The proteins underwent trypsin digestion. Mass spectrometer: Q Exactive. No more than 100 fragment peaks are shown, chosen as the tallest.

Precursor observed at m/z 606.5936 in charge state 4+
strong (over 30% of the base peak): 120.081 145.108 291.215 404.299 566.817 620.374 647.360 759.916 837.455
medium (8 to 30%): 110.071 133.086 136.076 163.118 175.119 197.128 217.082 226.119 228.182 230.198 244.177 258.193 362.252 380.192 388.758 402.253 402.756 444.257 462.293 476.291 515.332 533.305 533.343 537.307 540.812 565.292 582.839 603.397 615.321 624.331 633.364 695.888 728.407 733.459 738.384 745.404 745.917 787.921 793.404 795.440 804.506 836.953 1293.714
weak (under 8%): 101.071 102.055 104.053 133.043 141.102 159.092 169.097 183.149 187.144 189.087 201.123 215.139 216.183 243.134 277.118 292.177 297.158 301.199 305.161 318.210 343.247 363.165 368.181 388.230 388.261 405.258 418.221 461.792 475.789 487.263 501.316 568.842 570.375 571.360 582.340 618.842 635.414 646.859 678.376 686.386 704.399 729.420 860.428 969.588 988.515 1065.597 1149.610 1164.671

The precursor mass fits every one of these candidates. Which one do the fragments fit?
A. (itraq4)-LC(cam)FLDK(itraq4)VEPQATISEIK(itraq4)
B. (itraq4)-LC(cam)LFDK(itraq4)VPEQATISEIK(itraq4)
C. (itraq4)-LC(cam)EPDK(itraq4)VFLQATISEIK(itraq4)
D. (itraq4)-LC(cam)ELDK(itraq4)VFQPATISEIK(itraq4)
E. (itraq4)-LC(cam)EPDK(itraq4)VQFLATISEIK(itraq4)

A, that is, (itraq4)-LC(cam)FLDK(itraq4)VEPQATISEIK(itraq4). For the b and y ions, the match counts are 19 for A, 16 for B, 10 for C, 11 for D and 9 for E.

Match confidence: very high
Ions assigned: y1 (291.215); y2 (404.299); y3 (533.343); y4 (620.374); y5 (733.459); b1 (258.193); b2 (418.221); b3 (565.292); b4 (678.376); b5 (793.404); b6 (1065.597); b6²⁺ (533.305); b7 (1164.671); b7²⁺ (582.839); b8 (1293.714); b8²⁺ (647.360); b9²⁺ (695.888); b10²⁺ (759.916); b11²⁺ (795.440); y3-H2O (515.332); b12-H2O²⁺ (836.953); a1 (230.198); int(TI-CO) (187.144); int(SE-CO) (189.087); int(TI-H2O) (197.128); int(IS) (201.123); int(TI) (215.139); int(SE) (217.082); int(PQ) (226.119); int(EI) (243.134); int(PQA) (297.158); int(DK(itraq4)) (388.230); int(LDK(itraq4)) (501.316); imm. Q (101.071); imm. E (102.055); imm. F (120.081); imm. C(cam) (133.043); whole tag (145.108)